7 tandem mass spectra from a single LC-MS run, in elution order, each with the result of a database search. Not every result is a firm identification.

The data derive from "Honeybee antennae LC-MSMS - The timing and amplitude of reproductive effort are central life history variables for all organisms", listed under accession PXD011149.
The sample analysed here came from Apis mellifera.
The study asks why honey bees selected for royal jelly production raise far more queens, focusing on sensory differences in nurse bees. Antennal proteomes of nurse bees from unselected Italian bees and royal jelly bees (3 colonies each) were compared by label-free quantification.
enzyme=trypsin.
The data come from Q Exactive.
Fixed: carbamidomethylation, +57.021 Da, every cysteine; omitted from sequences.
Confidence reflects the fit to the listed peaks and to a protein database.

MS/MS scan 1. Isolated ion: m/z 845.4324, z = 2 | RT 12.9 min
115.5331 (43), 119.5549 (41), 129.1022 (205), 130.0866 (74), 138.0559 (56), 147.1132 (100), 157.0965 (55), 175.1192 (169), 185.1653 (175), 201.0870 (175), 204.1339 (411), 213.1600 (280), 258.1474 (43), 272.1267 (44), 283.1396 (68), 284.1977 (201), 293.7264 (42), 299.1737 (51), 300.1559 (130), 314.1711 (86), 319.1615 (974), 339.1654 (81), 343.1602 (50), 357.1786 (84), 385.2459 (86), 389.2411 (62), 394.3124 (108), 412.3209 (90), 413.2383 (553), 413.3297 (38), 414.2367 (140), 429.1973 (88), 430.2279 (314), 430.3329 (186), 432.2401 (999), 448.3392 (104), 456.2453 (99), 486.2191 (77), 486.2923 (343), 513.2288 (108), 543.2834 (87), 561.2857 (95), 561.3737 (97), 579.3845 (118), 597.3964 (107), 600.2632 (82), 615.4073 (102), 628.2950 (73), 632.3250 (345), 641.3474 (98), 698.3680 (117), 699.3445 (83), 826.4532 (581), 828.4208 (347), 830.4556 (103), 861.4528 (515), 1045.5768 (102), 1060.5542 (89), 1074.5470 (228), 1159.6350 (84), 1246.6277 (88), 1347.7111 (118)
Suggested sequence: SPSATSVTESKEPLEK
Probability: 0.90
Fragment assignments:
115.5331 43 unassigned
119.5549 41 unassigned
129.1022 205 y1-H2O
130.0866 74 y1-NH3
138.0559 56 unassigned
147.1132 100 y1
157.0965 55 a2
175.1192 169 unassigned
185.1653 175 unassigned
201.0870 175 unassigned
204.1339 411 unassigned
213.1600 280 unassigned
258.1474 43 y2-H2O
272.1267 44 b3
283.1396 68 unassigned
284.1977 201 unassigned
293.7264 42 unassigned
299.1737 51 unassigned
300.1559 130 unassigned
314.1711 86 unassigned
319.1615 974 unassigned
339.1654 81 unassigned
343.1602 50 b4
357.1786 84 unassigned
385.2459 86 unassigned
389.2411 62 y3
394.3124 108 unassigned
412.3209 90 unassigned
413.2383 553 unassigned
413.3297 38 unassigned
414.2367 140 unassigned
429.1973 88 unassigned
430.2279 314 unassigned
430.3329 186 unassigned
432.2401 999 unassigned
448.3392 104 unassigned
456.2453 99 unassigned
486.2191 77 unassigned
486.2923 343 y4
513.2288 108 b6-H2O
543.2834 87 unassigned
561.2857 95 unassigned
561.3737 97 unassigned
579.3845 118 unassigned
597.3964 107 unassigned
600.2632 82 unassigned
615.4073 102 unassigned
628.2950 73 unassigned
632.3250 345 unassigned
641.3474 98 unassigned
698.3680 117 unassigned
699.3445 83 b14-NH3^2+
826.4532 581 unassigned
828.4208 347 unassigned
830.4556 103 y7
861.4528 515 unassigned
1045.5768 102 unassigned
1060.5542 89 y9
1074.5470 228 unassigned
1159.6350 84 y10
1246.6277 88 y11
1347.7111 118 y12

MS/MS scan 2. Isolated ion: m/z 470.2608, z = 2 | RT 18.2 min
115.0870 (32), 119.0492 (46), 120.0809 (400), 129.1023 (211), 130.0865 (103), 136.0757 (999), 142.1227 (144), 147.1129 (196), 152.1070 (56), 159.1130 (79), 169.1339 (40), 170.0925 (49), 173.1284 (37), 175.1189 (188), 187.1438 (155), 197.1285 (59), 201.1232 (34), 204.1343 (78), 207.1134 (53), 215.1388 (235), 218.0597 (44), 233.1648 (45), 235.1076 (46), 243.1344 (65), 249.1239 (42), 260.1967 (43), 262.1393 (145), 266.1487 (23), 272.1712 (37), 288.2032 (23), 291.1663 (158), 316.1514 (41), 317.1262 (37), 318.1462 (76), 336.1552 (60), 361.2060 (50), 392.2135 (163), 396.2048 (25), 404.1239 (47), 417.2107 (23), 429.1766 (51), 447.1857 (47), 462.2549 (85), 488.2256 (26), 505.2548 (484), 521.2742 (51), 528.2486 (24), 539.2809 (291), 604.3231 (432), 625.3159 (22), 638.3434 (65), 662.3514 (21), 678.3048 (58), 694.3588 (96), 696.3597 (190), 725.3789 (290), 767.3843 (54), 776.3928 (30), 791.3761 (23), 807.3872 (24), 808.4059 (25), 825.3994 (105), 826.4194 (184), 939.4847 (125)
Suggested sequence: LTSVFTSGK
Probability: 0.99
Fragment assignments:
115.0870 32 unassigned
119.0492 46 unassigned
120.0809 400 imm F
129.1023 211 y1-H2O
130.0865 103 y1-NH3
136.0757 999 unassigned
142.1227 144 unassigned
147.1129 196 y1
152.1070 56 unassigned
159.1130 79 unassigned
169.1339 40 unassigned
170.0925 49 unassigned
173.1284 37 unassigned
175.1189 188 unassigned
187.1438 155 a2
197.1285 59 b2-H2O
201.1232 34 unassigned
204.1343 78 y2
207.1134 53 unassigned
215.1388 235 b2
218.0597 44 unassigned
233.1648 45 unassigned
235.1076 46 unassigned
243.1344 65 unassigned
249.1239 42 unassigned
260.1967 43 unassigned
262.1393 145 unassigned
266.1487 23 unassigned
272.1712 37 unassigned
288.2032 23 unassigned
291.1663 158 y3
316.1514 41 unassigned
317.1262 37 unassigned
318.1462 76 internal-FTS-H2O
336.1552 60 internal-FTS
361.2060 50 unassigned
392.2135 163 y4
396.2048 25 unassigned
404.1239 47 unassigned
417.2107 23 unassigned
429.1766 51 unassigned
447.1857 47 unassigned
462.2549 85 unassigned
488.2256 26 unassigned
505.2548 484 unassigned
521.2742 51 y5-H2O
528.2486 24 unassigned
539.2809 291 y5
604.3231 432 unassigned
625.3159 22 unassigned
638.3434 65 y6
662.3514 21 unassigned
678.3048 58 unassigned
694.3588 96 unassigned
696.3597 190 unassigned
725.3789 290 y7
767.3843 54 unassigned
776.3928 30 unassigned
791.3761 23 unassigned
807.3872 24 unassigned
808.4059 25 unassigned
825.3994 105 unassigned
826.4194 184 unassigned
939.4847 125 unassigned

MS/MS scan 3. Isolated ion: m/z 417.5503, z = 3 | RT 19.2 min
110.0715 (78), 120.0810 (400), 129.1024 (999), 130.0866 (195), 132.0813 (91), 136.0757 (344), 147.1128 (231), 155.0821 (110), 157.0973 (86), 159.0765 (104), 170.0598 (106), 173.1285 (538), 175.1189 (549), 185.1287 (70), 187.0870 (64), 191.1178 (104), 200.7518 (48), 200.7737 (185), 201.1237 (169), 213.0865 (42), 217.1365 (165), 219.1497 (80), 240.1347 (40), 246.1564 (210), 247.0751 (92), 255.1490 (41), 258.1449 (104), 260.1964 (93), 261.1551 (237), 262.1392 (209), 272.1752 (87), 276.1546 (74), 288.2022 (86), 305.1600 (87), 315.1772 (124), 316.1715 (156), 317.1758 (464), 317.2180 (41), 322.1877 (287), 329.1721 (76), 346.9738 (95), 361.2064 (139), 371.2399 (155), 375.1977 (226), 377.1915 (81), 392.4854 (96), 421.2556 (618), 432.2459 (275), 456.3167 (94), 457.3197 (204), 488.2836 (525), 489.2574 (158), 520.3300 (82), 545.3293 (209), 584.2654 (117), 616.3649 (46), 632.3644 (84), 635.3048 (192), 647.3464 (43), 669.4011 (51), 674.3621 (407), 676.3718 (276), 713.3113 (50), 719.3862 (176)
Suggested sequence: EAGKTDEVVFR
Probability: 0.90
Fragment assignments:
110.0715 78 unassigned
120.0810 400 imm F
129.1024 999 unassigned
130.0866 195 unassigned
132.0813 91 unassigned
136.0757 344 unassigned
147.1128 231 unassigned
155.0821 110 unassigned
157.0973 86 unassigned
159.0765 104 unassigned
170.0598 106 unassigned
173.1285 538 unassigned
175.1189 549 y1
185.1287 70 unassigned
187.0870 64 unassigned
191.1178 104 unassigned
200.7518 48 unassigned
200.7737 185 unassigned
201.1237 169 unassigned
213.0865 42 unassigned
217.1365 165 unassigned
219.1497 80 unassigned
240.1347 40 unassigned
246.1564 210 unassigned
247.0751 92 unassigned
255.1490 41 unassigned
258.1449 104 unassigned
260.1964 93 unassigned
261.1551 237 unassigned
262.1392 209 unassigned
272.1752 87 unassigned
276.1546 74 unassigned
288.2022 86 unassigned
305.1600 87 y2-NH3
315.1772 124 unassigned
316.1715 156 unassigned
317.1758 464 unassigned
317.2180 41 unassigned
322.1877 287 y2
329.1721 76 unassigned
346.9738 95 unassigned
361.2064 139 unassigned
371.2399 155 unassigned
375.1977 226 unassigned
377.1915 81 unassigned
392.4854 96 unassigned
421.2556 618 y3
432.2459 275 unassigned
456.3167 94 unassigned
457.3197 204 unassigned
488.2836 525 unassigned
489.2574 158 unassigned
520.3300 82 y4
545.3293 209 unassigned
584.2654 117 b6-H2O
616.3649 46 unassigned
632.3644 84 unassigned
635.3048 192 unassigned
647.3464 43 unassigned
669.4011 51 unassigned
674.3621 407 unassigned
676.3718 276 unassigned
713.3113 50 b7-H2O
719.3862 176 unassigned

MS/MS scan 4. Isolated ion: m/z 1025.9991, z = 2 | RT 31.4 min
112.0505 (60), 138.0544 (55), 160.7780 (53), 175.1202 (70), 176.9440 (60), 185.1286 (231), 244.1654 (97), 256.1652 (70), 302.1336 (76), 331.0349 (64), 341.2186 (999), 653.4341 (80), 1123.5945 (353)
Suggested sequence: LAAAEENNDPDATGVLEPPK
Probability: 0.90
Fragment assignments:
112.0505 60 unassigned
138.0544 55 unassigned
160.7780 53 unassigned
175.1202 70 unassigned
176.9440 60 unassigned
185.1286 231 b2
244.1654 97 y2
256.1652 70 b3
302.1336 76 unassigned
331.0349 64 unassigned
341.2186 999 y3
653.4341 80 unassigned
1123.5945 353 y11

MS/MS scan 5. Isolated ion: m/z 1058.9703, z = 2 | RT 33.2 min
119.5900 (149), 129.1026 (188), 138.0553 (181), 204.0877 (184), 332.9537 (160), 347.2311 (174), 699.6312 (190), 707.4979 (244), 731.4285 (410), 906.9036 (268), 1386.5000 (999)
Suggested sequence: DRSDEEYCTTEPSSLSLK
Probability: 0.60
Close rivals: another sequence or form (confidence 0.40)
Fragment assignments:
119.5900 149 unassigned
129.1026 188 y1-H2O
138.0553 181 unassigned
204.0877 184 unassigned
332.9537 160 unassigned
347.2311 174 y3
699.6312 190 unassigned
707.4979 244 unassigned
731.4285 410 y7
906.9036 268 unassigned
1386.5000 999 b11

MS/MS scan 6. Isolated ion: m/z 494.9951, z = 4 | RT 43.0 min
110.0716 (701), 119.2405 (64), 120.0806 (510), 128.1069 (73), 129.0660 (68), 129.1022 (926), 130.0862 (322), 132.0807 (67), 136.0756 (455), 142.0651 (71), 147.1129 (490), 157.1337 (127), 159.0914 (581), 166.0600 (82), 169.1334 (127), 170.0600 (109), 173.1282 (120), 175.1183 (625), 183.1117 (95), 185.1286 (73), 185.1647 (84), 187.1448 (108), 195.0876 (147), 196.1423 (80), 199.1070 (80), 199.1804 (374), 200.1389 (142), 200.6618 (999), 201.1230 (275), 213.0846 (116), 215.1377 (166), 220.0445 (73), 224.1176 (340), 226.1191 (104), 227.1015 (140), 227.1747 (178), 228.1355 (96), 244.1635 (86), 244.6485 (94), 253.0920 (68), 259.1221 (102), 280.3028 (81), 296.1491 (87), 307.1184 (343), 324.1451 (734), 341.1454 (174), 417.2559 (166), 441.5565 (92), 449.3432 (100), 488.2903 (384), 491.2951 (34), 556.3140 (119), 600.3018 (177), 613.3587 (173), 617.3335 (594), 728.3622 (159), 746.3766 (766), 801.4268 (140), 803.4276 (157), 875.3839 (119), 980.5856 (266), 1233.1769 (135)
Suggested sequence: WHPDKNPENLEEANKR
Probability: 0.90
Fragment assignments:
110.0716 701 imm H
119.2405 64 unassigned
120.0806 510 unassigned
128.1069 73 unassigned
129.0660 68 unassigned
129.1022 926 unassigned
130.0862 322 unassigned
132.0807 67 unassigned
136.0756 455 unassigned
142.0651 71 unassigned
147.1129 490 unassigned
157.1337 127 unassigned
159.0914 581 imm W
166.0600 82 unassigned
169.1334 127 unassigned
170.0600 109 unassigned
173.1282 120 unassigned
175.1183 625 y1
183.1117 95 unassigned
185.1286 73 unassigned
185.1647 84 unassigned
187.1448 108 unassigned
195.0876 147 unassigned
196.1423 80 unassigned
199.1070 80 unassigned
199.1804 374 unassigned
200.1389 142 unassigned
200.6618 999 unassigned
201.1230 275 unassigned
213.0846 116 unassigned
215.1377 166 unassigned
220.0445 73 unassigned
224.1176 340 unassigned
226.1191 104 unassigned
227.1015 140 unassigned
227.1747 178 unassigned
228.1355 96 unassigned
244.1635 86 unassigned
244.6485 94 y4^2+
253.0920 68 unassigned
259.1221 102 unassigned
280.3028 81 unassigned
296.1491 87 a2
307.1184 343 unassigned
324.1451 734 b2
341.1454 174 internal-NPE
417.2559 166 y3
441.5565 92 unassigned
449.3432 100 unassigned
488.2903 384 y4
491.2951 34 unassigned
556.3140 119 unassigned
600.3018 177 y10^2+
613.3587 173 unassigned
617.3335 594 y5
728.3622 159 y6-H2O
746.3766 766 y6
801.4268 140 unassigned
803.4276 157 unassigned
875.3839 119 unassigned
980.5856 266 unassigned
1233.1769 135 unassigned

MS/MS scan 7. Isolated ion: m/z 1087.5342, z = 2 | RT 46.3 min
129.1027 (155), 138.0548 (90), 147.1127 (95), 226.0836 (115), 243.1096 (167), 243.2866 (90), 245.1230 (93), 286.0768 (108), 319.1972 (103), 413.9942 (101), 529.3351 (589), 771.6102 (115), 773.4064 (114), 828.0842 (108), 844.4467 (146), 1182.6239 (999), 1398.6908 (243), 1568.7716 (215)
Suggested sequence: AENQYGISEPLQADEPITAK
Probability: 0.90
Fragment assignments:
129.1027 155 y1-H2O
138.0548 90 unassigned
147.1127 95 y1
226.0836 115 unassigned
243.1096 167 internal-NQ
243.2866 90 unassigned
245.1230 93 unassigned
286.0768 108 unassigned
319.1972 103 y3
413.9942 101 unassigned
529.3351 589 y5
771.6102 115 unassigned
773.4064 114 y7
828.0842 108 unassigned
844.4467 146 y8
1182.6239 999 y11
1398.6908 243 y13
1568.7716 215 unassigned